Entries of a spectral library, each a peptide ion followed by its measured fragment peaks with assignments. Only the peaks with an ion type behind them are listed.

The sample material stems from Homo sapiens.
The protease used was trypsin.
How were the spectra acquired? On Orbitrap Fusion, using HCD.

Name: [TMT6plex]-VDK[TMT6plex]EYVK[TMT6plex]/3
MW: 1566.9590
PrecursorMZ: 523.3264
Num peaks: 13
136.075 30 imm. Y
230.169 100 tag ion
301.242 10 a1
329.237 9 b1
376.276 49 y1
444.263 17 b2
465.785 15 b4++
475.350 7 y2
517.325 6 precursor-H2O+++
547.317 17 b5++
562.855 31 y5++
620.363 9 y6++
638.407 11 y3
Estimated probability: 95%

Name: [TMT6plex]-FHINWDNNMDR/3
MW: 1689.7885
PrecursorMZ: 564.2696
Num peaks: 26
120.080 8 imm. F
158.092 5 y1-NH3
159.091 32 imm. W
175.119 40 y1
229.093 6 NN internal
230.076 3 DN internal
230.170 57 tag ion
257.651 18 b2++
290.146 5 y2
349.243 14 a1
371.217 14 b4++
377.236 48 b1
421.184 5 y3
486.301 26 a2
514.296 100 b2
521.771 3 b6++
535.225 5 y4
627.374 10 b3
632.245 6 y5-NH3
649.271 24 y5
741.419 7 b4
747.277 4 y6-NH3
764.293 24 y6
950.380 12 y7
1047.386 4 y8-NH3
1064.431 12 y8
Estimated probability: 99%

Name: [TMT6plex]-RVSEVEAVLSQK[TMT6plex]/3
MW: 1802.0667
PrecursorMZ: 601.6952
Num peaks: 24
230.169 100 tag ion
244.157 7 y2-NH3++
351.209 13 b4++
376.276 88 y1
400.742 9 b5++
465.265 96 b6++
500.784 100 b7++
504.332 33 y2
550.317 32 b8++
591.364 91 y3
606.861 11 b9++
684.382 9 b4-NH3
700.400 7 y11-H2O++
701.412 17 b4
704.450 38 y4
800.482 12 b5
803.512 9 y5
901.530 7 a6
912.499 11 b6-NH3
929.524 32 b6
983.527 7 b7-NH3
1000.559 51 b7
1071.630 24 a8
1099.621 20 b8
Estimated probability: 99%

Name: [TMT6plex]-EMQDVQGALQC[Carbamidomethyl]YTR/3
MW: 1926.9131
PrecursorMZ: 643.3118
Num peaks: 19
136.075 13 imm. Y
158.092 17 y1-NH3
175.118 23 y1
230.170 88 tag ion
259.142 6 y2-NH3
276.167 6 y2
359.210 17 b1
439.229 7 y3
490.253 24 b2
599.256 14 y4
618.312 17 b3
727.315 18 y5
733.336 100 b4
832.396 14 b5
840.406 16 y6
911.445 8 y7
968.455 28 y8
1079.494 6 y9-NH3
1096.514 10 y9
Estimated probability: 99%

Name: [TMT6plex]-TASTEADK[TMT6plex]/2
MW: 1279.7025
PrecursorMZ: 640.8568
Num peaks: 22
230.169 100 tag ion
303.222 12 a1
331.216 28 b1
374.258 9 a2
376.275 64 y1
402.253 19 b2
461.292 4 a3
474.274 2 y2-NH3
489.286 19 b3
491.304 12 y2
562.340 22 y3
572.321 3 b4-H2O
590.327 10 b4
631.852 12 precursor-H2O++
673.371 3 y4-H2O
691.379 17 y4
719.374 21 b5
790.418 10 b6
792.426 10 y5
879.456 14 y6
905.442 38 b7
950.492 15 y7
Estimated probability: 99%

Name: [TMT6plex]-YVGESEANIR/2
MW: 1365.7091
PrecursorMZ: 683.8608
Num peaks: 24
158.092 9 y1-NH3
175.119 42 y1
230.170 100 tag ion
271.177 11 y2-NH3
288.203 5 y2
365.239 20 a1
385.216 7 y3-NH3
393.231 29 b1
464.302 6 a2
473.281 21 y4
492.301 11 b2
549.322 6 b3
650.367 7 a4
678.365 21 b4
689.358 19 y6
747.392 6 b5-H2O
765.397 14 b5
866.447 6 a6
875.427 24 y8
894.438 29 b6
965.473 16 b7
974.487 24 y9
1079.522 24 b8
1175.573 5 b9-NH3
Estimated probability: 99%